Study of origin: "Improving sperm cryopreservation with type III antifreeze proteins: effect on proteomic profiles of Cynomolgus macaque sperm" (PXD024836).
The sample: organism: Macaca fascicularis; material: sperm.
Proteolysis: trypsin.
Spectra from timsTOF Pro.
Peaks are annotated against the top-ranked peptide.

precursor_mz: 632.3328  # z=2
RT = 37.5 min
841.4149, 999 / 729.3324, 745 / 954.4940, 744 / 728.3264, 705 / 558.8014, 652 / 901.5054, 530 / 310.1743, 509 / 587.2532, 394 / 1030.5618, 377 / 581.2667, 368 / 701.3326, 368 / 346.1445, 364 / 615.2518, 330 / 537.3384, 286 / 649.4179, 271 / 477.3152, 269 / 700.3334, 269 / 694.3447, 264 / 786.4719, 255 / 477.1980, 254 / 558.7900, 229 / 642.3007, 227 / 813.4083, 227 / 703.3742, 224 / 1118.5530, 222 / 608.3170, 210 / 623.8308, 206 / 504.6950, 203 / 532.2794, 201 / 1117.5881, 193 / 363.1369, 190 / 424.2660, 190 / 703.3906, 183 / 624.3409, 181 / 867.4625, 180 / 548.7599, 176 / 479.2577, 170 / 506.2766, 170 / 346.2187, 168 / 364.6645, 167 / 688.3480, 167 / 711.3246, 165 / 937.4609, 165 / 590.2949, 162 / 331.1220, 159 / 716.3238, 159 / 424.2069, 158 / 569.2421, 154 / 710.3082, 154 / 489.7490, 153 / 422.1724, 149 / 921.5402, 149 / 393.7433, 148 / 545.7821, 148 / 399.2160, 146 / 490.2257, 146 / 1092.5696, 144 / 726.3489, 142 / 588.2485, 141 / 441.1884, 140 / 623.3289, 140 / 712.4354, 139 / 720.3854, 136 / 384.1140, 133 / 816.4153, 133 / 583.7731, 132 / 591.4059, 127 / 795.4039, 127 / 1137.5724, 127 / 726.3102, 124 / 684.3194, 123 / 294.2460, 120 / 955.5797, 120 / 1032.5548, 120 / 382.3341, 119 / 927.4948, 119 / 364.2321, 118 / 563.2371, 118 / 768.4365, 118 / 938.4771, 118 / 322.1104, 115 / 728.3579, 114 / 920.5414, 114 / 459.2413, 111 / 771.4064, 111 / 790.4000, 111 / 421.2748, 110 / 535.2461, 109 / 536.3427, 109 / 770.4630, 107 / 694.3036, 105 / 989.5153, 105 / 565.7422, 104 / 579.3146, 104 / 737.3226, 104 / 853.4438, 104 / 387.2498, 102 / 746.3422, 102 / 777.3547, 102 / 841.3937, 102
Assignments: 310.1743 -> y2, 331.1220 -> internal-SQD, 346.1445 -> b3-17, 364.2321 -> internal-HLL, 364.6645 -> b6^2+, 393.7433 -> y6^2+, 477.3152 -> internal-HLLI, 479.2577 -> internal-DHLL, 506.2766 -> y8-18^2+, 536.3427 -> y4, 558.8014 -> y9^2+, 587.2532 -> a5, 615.2518 -> b5, 623.3289 -> p-18^2+, 623.8308 -> p-17^2+, 649.4179 -> y5, 700.3334 -> a6, 710.3082 -> b6-18, 728.3264 -> b6, 786.4719 -> y6, 841.4149 -> b7, 901.5054 -> y7, 937.4609 -> b8-17, 954.4940 -> b8
Proposed peptide: FSQDHLLIYK (very high, 99%)
Modified residues: none | Chemical formula: C60H90N14O16 | Calculated monoisotopic mass: 1262.6659 Da | Mass error: -11.8 ppm | Precursor neutral mass: 1262.651 Da | Order not fixed by the main ion series: S2-Q3, Y9-K10